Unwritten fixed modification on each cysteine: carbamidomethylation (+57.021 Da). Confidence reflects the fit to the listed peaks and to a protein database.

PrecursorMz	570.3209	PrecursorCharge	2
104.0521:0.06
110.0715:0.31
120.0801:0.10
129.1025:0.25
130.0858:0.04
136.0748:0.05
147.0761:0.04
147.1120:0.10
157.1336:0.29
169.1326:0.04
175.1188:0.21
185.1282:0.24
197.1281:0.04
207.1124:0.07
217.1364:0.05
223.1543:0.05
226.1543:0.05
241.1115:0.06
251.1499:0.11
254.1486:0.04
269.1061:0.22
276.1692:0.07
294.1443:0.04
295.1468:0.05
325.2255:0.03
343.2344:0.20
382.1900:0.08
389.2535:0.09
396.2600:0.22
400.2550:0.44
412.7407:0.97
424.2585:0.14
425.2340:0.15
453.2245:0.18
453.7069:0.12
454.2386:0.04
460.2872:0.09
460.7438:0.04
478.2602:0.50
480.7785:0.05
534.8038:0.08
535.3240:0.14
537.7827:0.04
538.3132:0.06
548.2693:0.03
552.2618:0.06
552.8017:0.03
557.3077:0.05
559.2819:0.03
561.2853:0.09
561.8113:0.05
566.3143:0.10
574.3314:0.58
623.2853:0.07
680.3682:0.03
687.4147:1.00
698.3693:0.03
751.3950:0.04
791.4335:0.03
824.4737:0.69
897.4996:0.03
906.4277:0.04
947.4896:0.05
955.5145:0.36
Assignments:
y6+: 687.4147
y7++: 412.7407
y7+: 824.4737
y5+: 574.3314
y8++: 478.2602
y8+: 955.5145
immonium H: 110.0715
a2+: 157.1336
b2+: 185.1282
internal MH: 269.1061
y1+: 175.1188
b4+: 453.2245
a4+: 425.2340
internal HL: 251.1499
b5+: 566.3143
y4+: 460.2872
y3+: 389.2535
internal LMH: 382.1900
y9++: 534.8038
internal MH-CO: 241.1115
a5+: 538.3132
immonium M: 104.0521
internal HL-CO: 223.1543
y5-NH3+: 557.3077
parent-NH3++: 561.8113
b7+: 751.3950
Shortlist:
1. ALMHLNATLR: 0.99
PTMs: none
Chemical formula: C49H86N16O13S
Monoisotopic mass: 1138.6281 Da
Mass error: -0.7 ppm
Share of listed intensity explained: 69%
Bonds covered: 8 of 9
Observed mass: 1138.627 Da
Stretches of unproven order: T8-L9

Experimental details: The sample: run type: standard. Fragmentation method: HCD. Origin: chemical peptide synthesis.